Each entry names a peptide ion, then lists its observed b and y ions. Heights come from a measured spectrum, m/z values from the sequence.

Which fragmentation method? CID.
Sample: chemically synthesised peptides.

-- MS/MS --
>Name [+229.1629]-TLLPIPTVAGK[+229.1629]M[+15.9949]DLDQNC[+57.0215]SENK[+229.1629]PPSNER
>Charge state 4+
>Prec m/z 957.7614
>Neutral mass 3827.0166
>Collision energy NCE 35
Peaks
444.30 ... 20% = b2
528.80 ... 10% = y7^2
557.39 ... 60% = b3
585.83 ... 20% = y8^2
699.34 ... 40% = y6
767.52 ... 30% = b5
775.51 ... 10% = b11^2
894.93 ... 100% = y13^2
906.54 ... 30% = b13^2
922.12 ... 20% = y20^3
988.82 ... 30% = y22^3
1008.98 ... 50% = y15^2
1020.59 ... 70% = b15^2
1043.90 ... 30% = b22^3
1091.22 ... 70% = y25^3
1108.60 ... 10% = b24^3
1218.64 ... 30% = b27^3
1531.26 ... 10% = y23^2

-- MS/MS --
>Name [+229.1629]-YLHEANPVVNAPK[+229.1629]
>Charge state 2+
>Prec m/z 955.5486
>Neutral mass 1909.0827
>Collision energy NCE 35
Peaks
376.28 ... 15% = y1
393.23 ... 23% = b1
473.33 ... 100% = y2
479.25 ... 4% = b6^2
506.32 ... 33% = b2
527.78 ... 3% = b7^2
544.37 ... 23% = y3
577.31 ... 3% = b8^2
626.85 ... 2% = b9^2
643.38 ... 33% = b3
658.41 ... 45% = y4
683.87 ... 1% = b10^2
702.89 ... 6% = y11^2
719.39 ... 5% = b11^2
757.48 ... 33% = y5
759.44 ... 5% = y12^2
767.91 ... 5% = b12^2
772.42 ... 63% = b4
843.46 ... 33% = b5
856.55 ... 9% = y6
957.50 ... 9% = b6
1054.55 ... 9% = b7
1067.64 ... 26% = y8
1138.68 ... 33% = y9
1153.62 ... 26% = b8
1252.69 ... 30% = b9
1267.72 ... 17% = y10
1366.73 ... 26% = b10
1404.78 ... 22% = y11
1437.77 ... 41% = b11
1517.86 ... 7% = y12
1534.82 ... 2% = b12

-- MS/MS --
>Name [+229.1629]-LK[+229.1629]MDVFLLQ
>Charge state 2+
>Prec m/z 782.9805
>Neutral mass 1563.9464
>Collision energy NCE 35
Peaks
260.16 ... 2% = y2
343.25 ... 5% = b1
473.79 ... 22% = b4^2
523.33 ... 15% = b5^2
596.86 ... 26% = b6^2
619.38 ... 1% = y5
653.40 ... 100% = b7^2
700.51 ... 2% = b2
709.95 ... 77% = b8^2
734.41 ... 1% = y6
831.55 ... 1% = b3
946.58 ... 4% = b4
1045.65 ... 3% = b5
1192.72 ... 4% = b6
1222.71 ... 8% = y8
1305.80 ... 6% = b7
1418.88 ... 4% = b8

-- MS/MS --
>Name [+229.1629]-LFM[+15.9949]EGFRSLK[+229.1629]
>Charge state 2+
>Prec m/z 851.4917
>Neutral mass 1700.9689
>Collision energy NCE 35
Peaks
376.28 ... 67% = y1
766.40 ... 33% = b4
823.42 ... 100% = b5
936.58 ... 67% = y6

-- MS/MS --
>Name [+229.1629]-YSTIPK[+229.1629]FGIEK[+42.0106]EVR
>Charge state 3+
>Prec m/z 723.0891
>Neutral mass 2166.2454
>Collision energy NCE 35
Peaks
274.19 ... 19% = y2
393.23 ... 7% = b1
480.27 ... 5% = b2
573.34 ... 17% = y4
574.86 ... 19% = b6^2
581.31 ... 18% = b3
648.39 ... 8% = b7^2
676.90 ... 17% = b8^2
688.91 ... 2% = y9^2
694.40 ... 28% = b4
702.38 ... 8% = y5
733.44 ... 6% = b9^2
737.43 ... 65% = y10^2
793.98 ... 9% = y11^2
797.97 ... 39% = b10^2
815.46 ... 2% = y6
844.50 ... 9% = y12^2
872.48 ... 11% = y7
883.02 ... 14% = b11^2
888.02 ... 31% = y13^2
947.54 ... 100% = b12^2
997.07 ... 24% = b13^2
1019.55 ... 10% = y8
1473.86 ... 7% = y10

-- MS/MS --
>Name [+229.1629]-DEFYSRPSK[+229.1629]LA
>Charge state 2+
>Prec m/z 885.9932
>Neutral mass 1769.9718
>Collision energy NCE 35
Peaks
345.20 ... 36% = b1
474.24 ... 8% = b2
514.26 ... 1% = b6^2
560.40 ... 2% = y3
562.78 ... 3% = b7^2
575.84 ... 4% = y8^2
606.30 ... 2% = b8^2
621.31 ... 14% = b3
647.43 ... 2% = y4
649.38 ... 22% = y9^2
713.90 ... 100% = y10^2
744.48 ... 32% = y5
784.37 ... 34% = b4
841.47 ... 85% = b10^2
871.40 ... 14% = b5
900.58 ... 1% = y6
987.61 ... 6% = y7
1027.50 ... 10% = b6
1124.56 ... 2% = b7
1150.68 ... 9% = y8
1297.75 ... 7% = y9
1426.79 ... 9% = y10

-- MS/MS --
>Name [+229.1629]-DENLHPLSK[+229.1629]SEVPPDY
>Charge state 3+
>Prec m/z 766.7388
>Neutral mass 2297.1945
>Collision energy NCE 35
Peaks
345.20 ... 2% = b1
394.16 ... 3% = y3
419.72 ... 3% = b5^2
474.24 ... 1% = b2
491.21 ... 36% = y4
524.78 ... 1% = b7^2
588.28 ... 2% = b3
590.28 ... 1% = y5
701.37 ... 7% = b4
730.90 ... 5% = y11^2
746.93 ... 4% = b9^2
790.45 ... 1% = b10^2
838.43 ... 9% = b5
854.97 ... 32% = b11^2
855.97 ... 4% = y13^2
904.50 ... 100% = b12^2
977.51 ... 1% = y15^2
1460.78 ... 1% = y11

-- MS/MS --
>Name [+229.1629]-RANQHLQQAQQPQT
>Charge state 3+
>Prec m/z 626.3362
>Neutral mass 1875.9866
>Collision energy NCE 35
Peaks
248.12 ... 1% = y2
345.18 ... 46% = y3
418.74 ... 5% = b5^2
473.24 ... 4% = y4
475.28 ... 14% = b6^2
539.31 ... 8% = b7^2
601.29 ... 1% = y5
603.34 ... 6% = b8^2
638.86 ... 13% = b9^2
672.33 ... 2% = y6
702.89 ... 43% = b10^2
766.92 ... 100% = b11^2
800.39 ... 2% = y7
815.44 ... 3% = b12^2
879.47 ... 11% = b13^2
928.45 ... 2% = y8
949.55 ... 1% = b6

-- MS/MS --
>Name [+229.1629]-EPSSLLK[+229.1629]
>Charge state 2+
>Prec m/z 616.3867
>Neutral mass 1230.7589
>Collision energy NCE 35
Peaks
359.21 ... 43% = b1
376.28 ... 14% = y1
437.28 ... 2% = y6^2
456.27 ... 1% = b2
489.36 ... 10% = y2
543.30 ... 2% = b3
630.33 ... 3% = b4
689.48 ... 6% = y4
743.41 ... 8% = b5
776.51 ... 4% = y5
856.50 ... 9% = b6
873.56 ... 100% = y6

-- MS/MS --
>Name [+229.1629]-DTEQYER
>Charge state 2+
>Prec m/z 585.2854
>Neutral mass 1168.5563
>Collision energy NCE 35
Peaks
175.12 ... 20% = y1
304.16 ... 5% = y2
345.20 ... 32% = b1
446.24 ... 11% = b2
467.22 ... 7% = y3
575.29 ... 83% = b3
595.28 ... 37% = y4
703.35 ... 66% = b4
724.33 ... 7% = y5
825.37 ... 52% = y6
866.41 ... 47% = b5
995.45 ... 100% = b6

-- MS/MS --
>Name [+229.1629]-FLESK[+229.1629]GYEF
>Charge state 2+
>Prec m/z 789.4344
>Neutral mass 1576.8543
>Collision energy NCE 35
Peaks
377.24 ... 17% = b1
490.32 ... 12% = b2
532.33 ... 18% = b5^2
560.84 ... 17% = b6^2
601.32 ... 2% = y8^2
619.37 ... 28% = b3
642.37 ... 50% = b7^2
706.40 ... 100% = b4
872.47 ... 7% = y5
959.50 ... 30% = y6
1088.55 ... 17% = y7
1201.63 ... 20% = y8

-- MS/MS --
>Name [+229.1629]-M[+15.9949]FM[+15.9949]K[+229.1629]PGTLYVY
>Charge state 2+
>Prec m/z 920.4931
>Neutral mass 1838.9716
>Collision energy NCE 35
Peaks
377.21 ... 2% = b1
524.27 ... 2% = b2
642.35 ... 7% = b7^2
658.34 ... 2% = y5
671.31 ... 1% = b3
698.89 ... 23% = b8^2
780.42 ... 65% = b9^2
812.42 ... 13% = y7
829.96 ... 100% = b10^2
1028.57 ... 10% = b4
1169.68 ... 4% = y8
1316.71 ... 1% = y9
1396.77 ... 1% = b8
1463.78 ... 3% = y10